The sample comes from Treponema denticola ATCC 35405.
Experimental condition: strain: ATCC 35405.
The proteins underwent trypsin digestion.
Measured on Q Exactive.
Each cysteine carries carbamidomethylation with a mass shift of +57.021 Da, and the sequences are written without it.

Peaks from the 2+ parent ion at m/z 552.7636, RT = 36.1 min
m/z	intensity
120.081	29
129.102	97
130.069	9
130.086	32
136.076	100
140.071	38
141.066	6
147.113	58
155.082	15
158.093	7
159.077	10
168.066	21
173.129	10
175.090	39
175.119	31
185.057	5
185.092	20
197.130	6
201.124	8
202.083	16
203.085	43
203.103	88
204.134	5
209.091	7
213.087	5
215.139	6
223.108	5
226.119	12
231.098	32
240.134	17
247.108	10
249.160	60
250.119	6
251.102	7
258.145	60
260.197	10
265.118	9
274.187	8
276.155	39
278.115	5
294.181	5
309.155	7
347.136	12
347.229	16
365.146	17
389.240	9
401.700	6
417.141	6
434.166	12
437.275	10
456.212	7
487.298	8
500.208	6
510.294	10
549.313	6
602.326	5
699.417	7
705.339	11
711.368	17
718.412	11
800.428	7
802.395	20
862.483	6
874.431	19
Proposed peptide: TEYSNYSIK - firm, 99%
Formula: C49H73N11O18
Calculated monoisotopic mass: 1103.5135 Da
Share of listed intensity explained: 42%
Bond coverage: 6 of 8
Source protein: Uncharacterized protein (TDE_1531, Q73MH7)
Protein's organism: Treponema denticola
Precursor neutral mass: 1103.513 Da
Ion assignments: y1 at 147.113 | y2 at 260.197 | y3 at 347.229 | y4 at 510.294 | y6 at 711.368 | y7 at 874.431 | b2 at 231.098 | y1-H2O at 129.102 | y1-NH3 at 130.086 | b2-H2O at 213.087 | a2 at 203.103 | int YSN-H2O at 347.136 | int YSN at 365.146 | Imm-Y at 136.076